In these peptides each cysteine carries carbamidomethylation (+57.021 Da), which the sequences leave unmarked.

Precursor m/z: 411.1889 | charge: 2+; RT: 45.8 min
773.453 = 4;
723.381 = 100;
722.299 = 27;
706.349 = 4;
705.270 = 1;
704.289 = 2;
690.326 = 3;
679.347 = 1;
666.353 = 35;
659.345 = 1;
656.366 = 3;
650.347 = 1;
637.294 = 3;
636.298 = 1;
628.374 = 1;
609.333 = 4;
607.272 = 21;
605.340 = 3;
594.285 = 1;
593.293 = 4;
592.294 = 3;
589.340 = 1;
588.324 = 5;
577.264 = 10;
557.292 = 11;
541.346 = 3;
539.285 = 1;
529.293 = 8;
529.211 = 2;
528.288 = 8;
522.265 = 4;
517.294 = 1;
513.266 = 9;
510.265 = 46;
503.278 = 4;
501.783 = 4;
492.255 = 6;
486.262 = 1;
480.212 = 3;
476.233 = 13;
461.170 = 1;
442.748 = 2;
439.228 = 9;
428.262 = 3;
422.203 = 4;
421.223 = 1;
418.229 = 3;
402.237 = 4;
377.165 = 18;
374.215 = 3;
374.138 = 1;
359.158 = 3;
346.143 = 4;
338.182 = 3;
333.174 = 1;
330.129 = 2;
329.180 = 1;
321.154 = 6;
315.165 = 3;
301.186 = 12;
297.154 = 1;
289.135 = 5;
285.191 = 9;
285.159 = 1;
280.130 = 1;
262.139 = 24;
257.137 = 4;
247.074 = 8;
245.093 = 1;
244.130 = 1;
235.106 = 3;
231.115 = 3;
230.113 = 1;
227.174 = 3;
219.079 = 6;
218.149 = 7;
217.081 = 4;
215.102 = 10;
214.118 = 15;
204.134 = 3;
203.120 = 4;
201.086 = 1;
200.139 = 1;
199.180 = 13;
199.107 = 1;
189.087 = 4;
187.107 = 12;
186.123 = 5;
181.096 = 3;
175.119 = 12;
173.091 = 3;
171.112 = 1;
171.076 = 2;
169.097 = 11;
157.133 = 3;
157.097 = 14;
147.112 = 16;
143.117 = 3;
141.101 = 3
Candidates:
#1 VDMVDDK | 0.99
Elemental formula: C33H56N8O14S | Theoretical neutral mass: 820.3637 Da | Matched intensity: 23% | Cleavages seen: 6 of 6 | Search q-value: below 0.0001 | Precursor neutral mass: 820.363 Da | Order taken from the database: none
Fragment ions:
722.299 → y6+
262.139 → y2+
607.272 → y5+
377.165 → y3+
147.112 → y1+
476.233 → y4+
187.107 → a2+
215.102 → b2+
346.143 → b3+
359.158 → y3-H2O+
330.129 → int. VDD
704.289 → y6-H2O+
461.170 → int. DMVD
244.130 → y2-H2O+
705.270 → y6-NH3+
Probably mixed in: VGGVATYR [z=2] - b2+ 157.097, y1+ 175.119, b3+ 214.118, y2+ 338.182, y3+ 439.228, y4+ 510.265, y5+ 609.333, y6+ 666.353

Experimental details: Whole cell extracts or sucrose-gradient fractions digested with LysC/trypsin (iST PreOmics kit); nano-LC C18 with DMSO/formic acid gradients; data-dependent positive mode on Q Exactive (HCD) or LTQ Orbitrap Velos (CID); MaxQuant label-free quantification. The digestion used trypsin. Peptide fragmentation: HCD.